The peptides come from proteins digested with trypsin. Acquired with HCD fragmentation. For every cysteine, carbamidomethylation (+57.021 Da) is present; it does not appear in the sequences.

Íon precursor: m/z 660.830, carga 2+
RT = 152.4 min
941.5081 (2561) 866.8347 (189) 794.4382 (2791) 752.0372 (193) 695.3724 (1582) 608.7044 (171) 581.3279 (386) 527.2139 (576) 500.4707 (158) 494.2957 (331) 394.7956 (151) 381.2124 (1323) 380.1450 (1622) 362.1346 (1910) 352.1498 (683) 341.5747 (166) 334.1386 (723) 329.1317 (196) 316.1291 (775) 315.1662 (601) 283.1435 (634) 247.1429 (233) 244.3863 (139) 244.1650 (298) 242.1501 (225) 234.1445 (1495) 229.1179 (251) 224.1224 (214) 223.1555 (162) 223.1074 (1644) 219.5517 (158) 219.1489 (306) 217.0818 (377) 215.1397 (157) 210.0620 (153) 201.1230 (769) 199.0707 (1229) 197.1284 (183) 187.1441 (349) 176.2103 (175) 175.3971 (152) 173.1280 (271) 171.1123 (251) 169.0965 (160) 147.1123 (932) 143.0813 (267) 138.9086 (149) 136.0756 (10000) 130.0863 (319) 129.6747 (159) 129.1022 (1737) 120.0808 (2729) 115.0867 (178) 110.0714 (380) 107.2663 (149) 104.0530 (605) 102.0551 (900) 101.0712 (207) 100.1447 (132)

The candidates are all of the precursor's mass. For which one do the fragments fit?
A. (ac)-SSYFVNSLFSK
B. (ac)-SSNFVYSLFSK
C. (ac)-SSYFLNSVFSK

Choose A, (ac)-SSYFVNSLFSK. The matched b and y ions number 11 for A, 6 for B and 8 for C.

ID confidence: secure
Assigned peaks: 147.1123 = y1, 234.1445 = y2, 381.2124 = y3, 494.2957 = y4, 581.3279 = y5, 695.3724 = y6, 794.4382 = y7, 941.5081 = y8, 217.0818 = b2, 380.1450 = b3, 527.2139 = b4, 129.1022 = y1-H2O, 130.0863 = y1-NH3, 199.0707 = b2-H2O, 362.1346 = b3-H2O, 102.0551 = a1, 352.1498 = a3, 173.1280 = int(SL-CO), 201.1230 = int(SL), 219.1489 = int(FV-CO), 247.1429 = int(FV), 315.1662 = int(NSL), 120.0808 = immonium F, 136.0756 = immonium Y